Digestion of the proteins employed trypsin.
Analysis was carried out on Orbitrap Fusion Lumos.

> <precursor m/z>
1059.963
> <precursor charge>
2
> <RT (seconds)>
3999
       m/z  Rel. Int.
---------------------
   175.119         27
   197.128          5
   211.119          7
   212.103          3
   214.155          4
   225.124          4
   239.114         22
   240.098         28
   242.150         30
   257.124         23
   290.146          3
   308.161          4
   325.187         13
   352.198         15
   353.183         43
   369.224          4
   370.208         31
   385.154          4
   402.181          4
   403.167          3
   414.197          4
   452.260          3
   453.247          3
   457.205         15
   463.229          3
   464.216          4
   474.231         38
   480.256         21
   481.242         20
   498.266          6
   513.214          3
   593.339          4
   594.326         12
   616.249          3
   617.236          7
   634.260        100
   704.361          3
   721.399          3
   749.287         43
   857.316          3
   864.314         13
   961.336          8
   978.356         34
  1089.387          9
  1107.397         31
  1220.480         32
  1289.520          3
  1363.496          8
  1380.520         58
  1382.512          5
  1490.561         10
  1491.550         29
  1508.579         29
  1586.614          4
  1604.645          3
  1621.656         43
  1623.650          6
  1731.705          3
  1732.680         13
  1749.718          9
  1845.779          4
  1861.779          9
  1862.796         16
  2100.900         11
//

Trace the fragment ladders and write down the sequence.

A neutral mass of 2117.911 Da follows from the precursor at m/z 1059.963 with charge 2+.

y ions read from the C-terminal end; the starting point is water plus a proton (19.018):
y1 175.119: +156.101 = R
y2 290.146: +115.027 = D
y4 474.231: +184.085 = a gap consistent with P + S
y5 634.260: +160.029 = C(+57.02)
y6 749.287: +115.027 = D
y7 864.314: +115.027 = D
y8 978.356: +114.042 = N
y9 1107.397: +129.041 = E
y10 1220.480: +113.083 = L/I
y11 1380.520: +160.040 = C(+57.02)
y12 1508.579: +128.059 = Q
y13 1621.656: +113.077 = L/I
y14 1749.718: +128.062 = Q
y15 1862.796: +113.078 = L/I
Last y ion to whole peptide (MH+): 256.12 = possibly Q + Q

b-ion ladder, read starting at the N-terminus, from a single proton (1.007):
b2 257.124: +256.117 = possibly Q + Q
b3 370.208: +113.084 = L/I
b4 498.266: +128.058 = Q

Together the steps give [256.117 Da]LQLQC(cam)LENDDC(cam)[184.085 Da]DR, with each open stretch written as its mass. I and L are not distinguished.

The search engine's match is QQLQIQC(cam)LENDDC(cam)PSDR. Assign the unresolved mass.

QQ accounts for the 256.117 gap (calc. 256.117).
PS accounts for the 184.085 gap (calc. 184.085).
Its calculated mass is 2117.911 Da, and the precursor gives 2117.911.

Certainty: 99%
Fragment ions: 175.119 y(1) | 214.155 internal QL-CO | 239.114 b(2)-H2O | 240.098 b(2)-NH3 | 242.150 internal QL | 257.124 b(2) | 290.146 y(2) | 352.198 b(3)-H2O | 353.183 b(3)-NH3 | 370.208 b(3) | 385.154 internal C(cam)LE-H2O | 402.181 internal IQC(cam) | 403.167 internal C(cam)LE | 457.205 y(4)-NH3 | 474.231 y(4) | 480.256 b(4)-H2O | 481.242 b(4)-NH3 | 498.266 b(4) | 593.339 b(5)-H2O | 594.326 b(5)-NH3 | 616.249 y(5)-H2O | 617.236 y(5)-NH3 | 634.260 y(5) | 721.399 b(6)-H2O | 749.287 y(6) | 864.314 y(7) | 961.336 y(8)-NH3 | 978.356 y(8) | 1089.387 y(9)-H2O | 1107.397 y(9) | 1220.480 y(10) | 1363.496 y(11)-NH3 | 1380.520 y(11) | 1490.561 y(12)-H2O | 1491.550 y(12)-NH3 | 1508.579 y(12) | 1621.656 y(13) | 1731.705 y(14)-H2O | 1732.680 y(14)-NH3 | 1749.718 y(14) | 1845.779 y(15)-NH3 | 1862.796 y(15)